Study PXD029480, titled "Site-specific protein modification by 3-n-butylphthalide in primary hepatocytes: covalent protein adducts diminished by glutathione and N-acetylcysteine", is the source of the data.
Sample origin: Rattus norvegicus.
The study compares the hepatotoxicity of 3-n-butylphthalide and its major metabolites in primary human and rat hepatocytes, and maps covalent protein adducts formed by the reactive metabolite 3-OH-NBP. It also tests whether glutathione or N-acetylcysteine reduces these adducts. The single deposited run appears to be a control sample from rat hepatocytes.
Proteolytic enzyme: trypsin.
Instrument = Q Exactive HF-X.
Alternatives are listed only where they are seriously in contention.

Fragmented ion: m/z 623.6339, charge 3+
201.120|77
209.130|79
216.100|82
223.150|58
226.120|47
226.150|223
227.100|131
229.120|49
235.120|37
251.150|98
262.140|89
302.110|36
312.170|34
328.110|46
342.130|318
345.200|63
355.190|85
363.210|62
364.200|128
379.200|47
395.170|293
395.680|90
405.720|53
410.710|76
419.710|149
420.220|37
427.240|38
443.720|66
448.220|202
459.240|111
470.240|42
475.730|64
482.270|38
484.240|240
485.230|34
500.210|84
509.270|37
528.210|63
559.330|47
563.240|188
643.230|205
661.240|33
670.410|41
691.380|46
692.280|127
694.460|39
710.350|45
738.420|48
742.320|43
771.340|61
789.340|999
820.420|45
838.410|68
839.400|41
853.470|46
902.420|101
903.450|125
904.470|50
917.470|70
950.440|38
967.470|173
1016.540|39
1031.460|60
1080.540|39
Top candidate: KPHLM(ox)SQELPEDWDK
P(correct): 0.98
Next best: n/a
Elemental formula: C82H125N21O27S; Cleavages seen: 11 of 14; Source protein: Protein disulfide-isomerase (P4hb, P04785); Cleavage: one end was not made by the enzyme; Order not fixed by the main ion series: K1-P2, L4-M5, D14-K15
Fragment annotation: 262.140 y2, 448.220 y3, 563.240 y4, 692.280 y5, 789.340 y6, 395.170 y6^2, 902.420 y7, 1031.460 y8, 226.150 b2, 363.210 b3, 312.170 b5^2, 710.350 b6, 838.410 b7, 419.710 b7^2, 967.470 b8, 484.240 b8^2, 1080.540 b9, 216.100 y3-NH3^2, 771.340 y6-H2O, 209.130 b2-NH3, 345.200 b3-H2O, 559.330 b5-CH4SO, 820.420 b7-H2O, 410.710 b7-H2O^2, 950.440 b8-NH3, 475.730 b8-NH3^2, 1016.540 b9-CH4SO, 227.100 int(PE), 251.150 int(HL), 302.110 int(DW), 643.230 int(PEDWD)